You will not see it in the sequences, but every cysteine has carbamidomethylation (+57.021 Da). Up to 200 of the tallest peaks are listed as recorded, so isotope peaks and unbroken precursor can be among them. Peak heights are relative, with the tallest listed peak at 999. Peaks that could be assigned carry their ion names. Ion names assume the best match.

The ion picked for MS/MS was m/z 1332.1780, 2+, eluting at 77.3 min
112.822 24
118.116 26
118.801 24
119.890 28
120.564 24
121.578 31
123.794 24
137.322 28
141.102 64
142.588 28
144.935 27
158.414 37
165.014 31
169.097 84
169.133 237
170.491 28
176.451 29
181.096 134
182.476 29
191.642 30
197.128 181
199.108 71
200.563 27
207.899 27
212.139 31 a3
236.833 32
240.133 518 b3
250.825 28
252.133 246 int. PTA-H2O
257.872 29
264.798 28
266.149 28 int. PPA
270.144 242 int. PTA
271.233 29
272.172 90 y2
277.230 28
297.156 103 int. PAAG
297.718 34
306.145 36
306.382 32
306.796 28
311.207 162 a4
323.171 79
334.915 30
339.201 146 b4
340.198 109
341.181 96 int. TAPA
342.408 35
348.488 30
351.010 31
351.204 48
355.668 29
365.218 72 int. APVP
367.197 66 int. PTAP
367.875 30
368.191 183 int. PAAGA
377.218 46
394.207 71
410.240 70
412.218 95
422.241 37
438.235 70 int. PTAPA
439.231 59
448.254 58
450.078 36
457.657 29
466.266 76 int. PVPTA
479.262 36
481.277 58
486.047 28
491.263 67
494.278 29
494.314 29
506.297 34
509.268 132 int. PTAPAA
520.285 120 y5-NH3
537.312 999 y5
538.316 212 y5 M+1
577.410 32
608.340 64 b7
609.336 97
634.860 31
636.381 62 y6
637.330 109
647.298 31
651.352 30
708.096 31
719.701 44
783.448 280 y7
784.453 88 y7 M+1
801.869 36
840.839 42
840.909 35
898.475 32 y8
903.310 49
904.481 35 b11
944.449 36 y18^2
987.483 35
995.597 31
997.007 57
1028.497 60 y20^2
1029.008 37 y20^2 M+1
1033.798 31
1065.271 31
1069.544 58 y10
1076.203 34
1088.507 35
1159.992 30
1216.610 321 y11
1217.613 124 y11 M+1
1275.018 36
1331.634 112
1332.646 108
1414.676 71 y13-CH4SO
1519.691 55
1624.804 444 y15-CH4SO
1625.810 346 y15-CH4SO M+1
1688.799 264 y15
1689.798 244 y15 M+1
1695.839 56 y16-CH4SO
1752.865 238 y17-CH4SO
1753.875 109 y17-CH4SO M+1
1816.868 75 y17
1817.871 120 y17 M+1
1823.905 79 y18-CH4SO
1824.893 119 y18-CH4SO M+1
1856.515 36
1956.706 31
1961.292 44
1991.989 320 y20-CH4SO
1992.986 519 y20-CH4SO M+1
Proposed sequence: AAPVPTAPAAGAPLM(+15.99)DFGNDFVPPAPR
P(correct): 90%
Explained intensity: 66%
Bond coverage: 14 of 26
Protein: Reticulon-4 (RTN4, Q9NQC3)
Organism: Homo sapiens
Stretches of unproven order: A1-P3, P5-A7, P8-A9, P13-D16, G18-N19, P23-A25, P26-R27

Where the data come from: Biological source: Homo sapiens. Conditions of this sample: clinical group: histologically normal; time: adult; material: testis; extract: SDS-PAGE gel protein fractionation; method: gel fractionation, LTQ Orbitrap Elite; fraction: 16. Precursor fragmentation: HCD.